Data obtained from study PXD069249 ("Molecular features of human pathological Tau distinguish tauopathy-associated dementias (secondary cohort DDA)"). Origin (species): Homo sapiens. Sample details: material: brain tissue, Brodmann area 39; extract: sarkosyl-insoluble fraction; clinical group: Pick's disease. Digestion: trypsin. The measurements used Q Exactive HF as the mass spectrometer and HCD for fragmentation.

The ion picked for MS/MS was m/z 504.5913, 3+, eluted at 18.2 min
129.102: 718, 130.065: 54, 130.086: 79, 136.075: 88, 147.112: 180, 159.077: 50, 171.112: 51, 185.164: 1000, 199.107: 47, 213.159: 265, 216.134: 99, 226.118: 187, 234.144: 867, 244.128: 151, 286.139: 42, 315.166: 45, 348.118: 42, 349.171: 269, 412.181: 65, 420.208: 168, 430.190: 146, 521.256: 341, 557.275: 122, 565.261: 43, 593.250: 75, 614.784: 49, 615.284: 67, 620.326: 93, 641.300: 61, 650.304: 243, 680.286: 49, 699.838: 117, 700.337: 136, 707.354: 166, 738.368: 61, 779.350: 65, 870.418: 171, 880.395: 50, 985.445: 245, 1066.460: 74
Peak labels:
147.112: y1
234.144: y2
349.171: y3
420.208: y4
521.256: y5
620.326: y6
707.354: y7
870.418: y8
985.445: y9
557.275: y10++
614.784: y11++
650.304: y12++
699.838: y13++
213.159: b2
129.102: y1-H2O
130.086: y1-NH3
216.134: y2-H2O
641.300: y12-H2O++
185.164: a2
171.112: int. VA
244.128: int. DK
286.139: int. VAD
315.166: int. ADK
430.190: int. ADKD
136.075: imm Y
615.284: y11++ isotope
700.337: y13++ isotope
Best match: IVADKDYSVTAN[Deamidated]SK (prob. 99%)
Modifications: deamidation on N12
Formula: C65H106N16O25
Calculated monoisotopic mass: 1510.7515 Da
Error: +0.4 ppm
Backbone bonds with an ion: 13 of 13
Organism: Homo sapiens
Order not fixed by the main ion series: none